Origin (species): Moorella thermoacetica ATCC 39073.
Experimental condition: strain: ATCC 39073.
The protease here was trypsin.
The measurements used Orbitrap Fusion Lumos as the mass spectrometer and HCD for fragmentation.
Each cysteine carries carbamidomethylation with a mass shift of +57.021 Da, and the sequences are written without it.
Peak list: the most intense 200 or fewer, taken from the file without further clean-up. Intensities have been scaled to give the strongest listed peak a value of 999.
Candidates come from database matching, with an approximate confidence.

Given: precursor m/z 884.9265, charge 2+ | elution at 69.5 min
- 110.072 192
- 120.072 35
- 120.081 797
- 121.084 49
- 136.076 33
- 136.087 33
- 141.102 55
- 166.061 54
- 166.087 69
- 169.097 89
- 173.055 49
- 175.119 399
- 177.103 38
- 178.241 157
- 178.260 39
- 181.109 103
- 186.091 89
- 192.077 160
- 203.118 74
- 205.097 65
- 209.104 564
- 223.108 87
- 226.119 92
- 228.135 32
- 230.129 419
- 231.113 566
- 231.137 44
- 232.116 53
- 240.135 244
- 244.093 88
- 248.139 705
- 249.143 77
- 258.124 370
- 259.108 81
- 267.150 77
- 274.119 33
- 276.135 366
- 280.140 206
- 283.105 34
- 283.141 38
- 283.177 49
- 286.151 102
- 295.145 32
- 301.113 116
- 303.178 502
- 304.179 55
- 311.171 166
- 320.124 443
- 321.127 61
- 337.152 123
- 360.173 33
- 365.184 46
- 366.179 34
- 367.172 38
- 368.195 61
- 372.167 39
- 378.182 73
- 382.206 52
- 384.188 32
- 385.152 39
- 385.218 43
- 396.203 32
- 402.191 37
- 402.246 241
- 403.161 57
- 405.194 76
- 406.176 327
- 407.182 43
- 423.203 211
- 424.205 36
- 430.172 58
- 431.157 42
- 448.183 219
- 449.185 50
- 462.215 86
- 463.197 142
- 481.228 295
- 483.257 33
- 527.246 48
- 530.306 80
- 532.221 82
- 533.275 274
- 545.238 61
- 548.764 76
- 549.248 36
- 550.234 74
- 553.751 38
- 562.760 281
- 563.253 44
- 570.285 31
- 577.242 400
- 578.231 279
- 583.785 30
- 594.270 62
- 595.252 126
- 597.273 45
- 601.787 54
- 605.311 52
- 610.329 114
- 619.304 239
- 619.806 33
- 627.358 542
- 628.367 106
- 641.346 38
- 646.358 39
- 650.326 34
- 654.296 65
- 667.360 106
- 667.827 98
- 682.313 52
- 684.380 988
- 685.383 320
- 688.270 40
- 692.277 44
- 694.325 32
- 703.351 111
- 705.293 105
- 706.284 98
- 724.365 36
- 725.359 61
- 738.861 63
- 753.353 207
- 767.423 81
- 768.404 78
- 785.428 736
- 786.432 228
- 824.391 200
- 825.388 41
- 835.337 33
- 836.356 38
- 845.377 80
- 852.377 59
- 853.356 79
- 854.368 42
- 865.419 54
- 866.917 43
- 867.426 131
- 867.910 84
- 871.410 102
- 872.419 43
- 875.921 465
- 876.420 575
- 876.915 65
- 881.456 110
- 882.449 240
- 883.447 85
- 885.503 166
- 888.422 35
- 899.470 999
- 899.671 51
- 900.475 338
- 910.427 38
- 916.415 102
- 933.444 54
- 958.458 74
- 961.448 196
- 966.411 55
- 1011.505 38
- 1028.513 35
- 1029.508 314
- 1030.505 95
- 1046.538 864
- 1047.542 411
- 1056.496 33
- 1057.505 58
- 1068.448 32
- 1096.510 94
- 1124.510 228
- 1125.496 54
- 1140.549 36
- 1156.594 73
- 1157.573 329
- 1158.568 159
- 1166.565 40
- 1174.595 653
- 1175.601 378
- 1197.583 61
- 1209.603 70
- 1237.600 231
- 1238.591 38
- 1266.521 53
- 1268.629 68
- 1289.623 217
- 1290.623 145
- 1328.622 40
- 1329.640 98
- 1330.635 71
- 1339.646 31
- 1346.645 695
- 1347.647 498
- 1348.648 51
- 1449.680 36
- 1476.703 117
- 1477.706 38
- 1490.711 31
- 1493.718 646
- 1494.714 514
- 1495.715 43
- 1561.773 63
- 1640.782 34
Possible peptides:
1. QFFGDQFNTGPQVQR [0.99]
Mods: none | Molecular formula: C79H113N23O24 | Mass error: +3.1 ppm | Bond coverage: 14 of 14 | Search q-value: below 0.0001
Assignments:
mz,ion
120.081,immonium F
121.084,immonium F isotope
173.055,internal-GD
175.119,y1
177.103,internal-FG-CO
205.097,internal-FG
226.119,internal-PQ
228.135,internal-QV
244.093,internal-DQ
248.139,a2
249.143,a2 isotope
258.124,b2-H2O
259.108,b2-NH3
267.150,internal-FF-CO
276.135,b2
283.141,internal-GPQ
286.151,y2-NH3
295.145,internal-FF
301.113,internal-GDQ
303.178,y2
304.179,y2 isotope
320.124,internal-FGD
321.127,internal-FGD isotope
382.206,internal-GPQV
384.188,internal-TGPQ
385.218,y3-NH3
402.246,y3
405.194,b3-H2O
406.176,b3-NH3
407.182,b3-NH3 isotope
423.203,b3
424.205,b3 isotope
448.183,internal-FGDQ
449.185,internal-FGDQ isotope
462.215,b4-H2O
463.197,b4-NH3
530.306,y4
577.242,b5-H2O
578.231,b5-NH3
595.252,b5
610.329,y5-NH3
627.358,y5
628.367,y5 isotope
684.380,y6
685.383,y6 isotope
705.293,b6-H2O
706.284,b6-NH3
767.423,y7-H2O
768.404,y7-NH3
785.428,y7
786.432,y7 isotope
852.377,b7-H2O
853.356,b7-NH3
875.921,parent-H2O++
876.420,parent-NH3++
876.915,parent-NH3++ isotope
881.456,y8-H2O
882.449,y8-NH3
883.447,y8-NH3 isotope
899.470,y8
900.475,y8 isotope
966.411,b8-H2O
1029.508,y9-NH3
1030.505,y9-NH3 isotope
1046.538,y9
1047.542,y9 isotope
1068.448,b9-NH3
1156.594,y10-H2O
1157.573,y10-NH3
1158.568,y10-NH3 isotope
1174.595,y10
1175.601,y10 isotope
1289.623,y11
1290.623,y11 isotope
1346.645,y12
1347.647,y12 isotope
1348.648,y12 2nd isotope
1493.718,y13
1494.714,y13 isotope
1495.715,y13 2nd isotope
1640.782,y14